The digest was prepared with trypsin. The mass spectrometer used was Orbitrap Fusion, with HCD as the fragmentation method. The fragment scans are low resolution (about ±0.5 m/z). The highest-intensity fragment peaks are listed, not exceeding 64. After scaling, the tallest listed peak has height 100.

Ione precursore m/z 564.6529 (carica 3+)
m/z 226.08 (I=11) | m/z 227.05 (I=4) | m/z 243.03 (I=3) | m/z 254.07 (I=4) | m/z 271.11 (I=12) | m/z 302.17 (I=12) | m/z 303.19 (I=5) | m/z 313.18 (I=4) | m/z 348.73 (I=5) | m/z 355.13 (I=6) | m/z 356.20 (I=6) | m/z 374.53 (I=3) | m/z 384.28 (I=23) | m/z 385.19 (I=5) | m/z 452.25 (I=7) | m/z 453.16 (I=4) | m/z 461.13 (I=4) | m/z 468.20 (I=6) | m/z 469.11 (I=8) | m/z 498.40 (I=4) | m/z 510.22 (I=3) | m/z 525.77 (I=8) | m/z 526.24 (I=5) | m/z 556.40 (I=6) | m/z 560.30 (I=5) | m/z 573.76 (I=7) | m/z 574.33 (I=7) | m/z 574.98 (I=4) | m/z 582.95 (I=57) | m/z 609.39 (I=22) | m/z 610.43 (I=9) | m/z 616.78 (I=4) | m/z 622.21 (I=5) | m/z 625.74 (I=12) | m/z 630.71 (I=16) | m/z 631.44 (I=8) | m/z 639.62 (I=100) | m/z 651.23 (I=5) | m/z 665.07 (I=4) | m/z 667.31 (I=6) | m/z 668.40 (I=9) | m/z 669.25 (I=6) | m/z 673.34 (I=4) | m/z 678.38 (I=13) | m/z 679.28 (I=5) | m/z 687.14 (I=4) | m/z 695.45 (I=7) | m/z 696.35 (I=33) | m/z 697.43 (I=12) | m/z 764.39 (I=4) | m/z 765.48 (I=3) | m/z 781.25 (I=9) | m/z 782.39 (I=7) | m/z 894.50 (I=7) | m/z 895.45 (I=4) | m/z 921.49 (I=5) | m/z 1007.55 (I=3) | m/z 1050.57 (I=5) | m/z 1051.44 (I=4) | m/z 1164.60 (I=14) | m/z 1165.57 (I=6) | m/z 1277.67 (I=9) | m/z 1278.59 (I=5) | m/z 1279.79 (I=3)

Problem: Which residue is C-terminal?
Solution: That is leucine or isoleucine (L/I).

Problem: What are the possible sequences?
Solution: NRIPQSPQENLILGL, 99%

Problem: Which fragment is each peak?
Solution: 271.11 [b2]; 302.17 [y3]; 348.73 [b6²⁺]; 356.20 [a3]; 384.28 [b3]; 385.19 [b3 iso1]; 525.77 [b9²⁺]; 582.95 [b10²⁺]; 609.39 [b5]; 610.43 [b5 iso1]; 630.71 [b11-H2O²⁺ or b11-NH3²⁺]; 639.62 [b11²⁺]; 668.40 [a6]; 678.38 [b6-H2O]; 696.35 [b6]; 697.43 [b6 iso1]; 781.25 [b14²⁺]; 921.49 [b8]; 1050.57 [b9]; 1051.44 [b9 iso1]; 1164.60 [b10]; 1165.57 [b10 iso1]; 1277.67 [b11]; 1278.59 [b11 iso1]